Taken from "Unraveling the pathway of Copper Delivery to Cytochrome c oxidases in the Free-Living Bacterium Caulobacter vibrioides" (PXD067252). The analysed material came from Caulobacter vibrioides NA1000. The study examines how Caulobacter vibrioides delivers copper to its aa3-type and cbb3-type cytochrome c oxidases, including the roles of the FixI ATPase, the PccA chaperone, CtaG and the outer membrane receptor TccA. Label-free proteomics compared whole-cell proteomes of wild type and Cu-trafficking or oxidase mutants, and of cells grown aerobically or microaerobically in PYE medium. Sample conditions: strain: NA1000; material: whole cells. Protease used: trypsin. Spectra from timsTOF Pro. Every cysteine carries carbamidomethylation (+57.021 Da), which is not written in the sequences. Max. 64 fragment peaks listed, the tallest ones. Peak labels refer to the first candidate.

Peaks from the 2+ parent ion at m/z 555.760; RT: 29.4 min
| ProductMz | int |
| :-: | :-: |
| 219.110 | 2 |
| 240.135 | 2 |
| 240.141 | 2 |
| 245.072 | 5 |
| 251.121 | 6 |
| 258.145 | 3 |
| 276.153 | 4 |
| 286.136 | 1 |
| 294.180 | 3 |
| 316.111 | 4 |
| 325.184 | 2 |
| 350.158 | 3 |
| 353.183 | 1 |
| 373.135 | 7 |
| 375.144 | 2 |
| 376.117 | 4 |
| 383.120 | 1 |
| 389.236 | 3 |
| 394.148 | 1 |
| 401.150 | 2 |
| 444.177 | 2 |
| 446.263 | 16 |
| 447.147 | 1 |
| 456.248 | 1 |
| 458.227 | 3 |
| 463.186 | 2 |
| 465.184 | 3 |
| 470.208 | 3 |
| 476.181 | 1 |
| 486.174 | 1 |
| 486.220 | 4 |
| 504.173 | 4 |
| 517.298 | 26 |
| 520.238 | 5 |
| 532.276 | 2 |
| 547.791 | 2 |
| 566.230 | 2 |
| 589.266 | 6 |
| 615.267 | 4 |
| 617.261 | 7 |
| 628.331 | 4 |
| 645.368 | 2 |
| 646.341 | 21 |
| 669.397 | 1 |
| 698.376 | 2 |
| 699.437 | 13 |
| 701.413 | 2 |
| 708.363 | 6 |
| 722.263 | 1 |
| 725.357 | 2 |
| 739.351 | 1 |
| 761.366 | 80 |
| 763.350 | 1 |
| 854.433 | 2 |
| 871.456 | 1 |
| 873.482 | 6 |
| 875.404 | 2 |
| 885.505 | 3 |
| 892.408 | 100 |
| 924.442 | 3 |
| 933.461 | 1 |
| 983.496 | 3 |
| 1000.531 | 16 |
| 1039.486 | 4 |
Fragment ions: y2 276.153, y3 389.236, y4 446.263, y5 517.298, y6 646.341, y7 761.366, y8 892.408, y9 1039.486, y9 2+ 520.238, b2 219.110, b3 350.158, b4 465.184, y2-H2O 258.145, y6-H2O 628.331, internal DEA 316.111, internal DEAG 373.135, internal MDE 376.117
Top hit: AFMDEAGIEK
Reliability: 0.99
Mods: none; Molecular formula: C48H75N11O17S; Calculated monoisotopic mass: 1109.5063 Da; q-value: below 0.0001; Precursor neutral mass: 1109.505 Da; Stretches of unproven order: E9-K10